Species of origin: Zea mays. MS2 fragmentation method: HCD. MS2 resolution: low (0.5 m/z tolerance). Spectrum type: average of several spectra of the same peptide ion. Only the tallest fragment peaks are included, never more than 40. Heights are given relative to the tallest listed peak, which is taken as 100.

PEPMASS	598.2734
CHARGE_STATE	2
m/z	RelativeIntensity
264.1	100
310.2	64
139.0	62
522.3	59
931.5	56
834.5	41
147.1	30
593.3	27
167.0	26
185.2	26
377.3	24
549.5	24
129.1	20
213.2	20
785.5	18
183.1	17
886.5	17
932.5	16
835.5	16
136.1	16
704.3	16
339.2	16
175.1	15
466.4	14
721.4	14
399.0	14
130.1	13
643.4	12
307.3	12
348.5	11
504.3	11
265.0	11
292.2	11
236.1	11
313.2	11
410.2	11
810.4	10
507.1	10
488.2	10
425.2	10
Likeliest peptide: S[Phospho]PPLQAPDYK (prob. 0.99)
Modified residues: phosphorylation on S1
Theoretical neutral mass: 1194.5322 Da
Explained intensity: 65%
Order not shown by the fragments: S1-P2
Marked peaks:
y1-H2O 129.1
imm. Y 136.1
y1 147.1
b2-H3PO4 167.0
b3-H3PO4 264.1
y2-H2O 292.2
y2 310.2
b4-H3PO4 377.3
y3 425.2
y8^2+ 466.4
y4-H2O 504.3
y4 522.3
prec-H3PO4^2+ 549.5
y5 593.3
y6 721.4
y7 834.5
y7 13C 835.5
b8 886.5
y8 931.5
y8 13C 932.5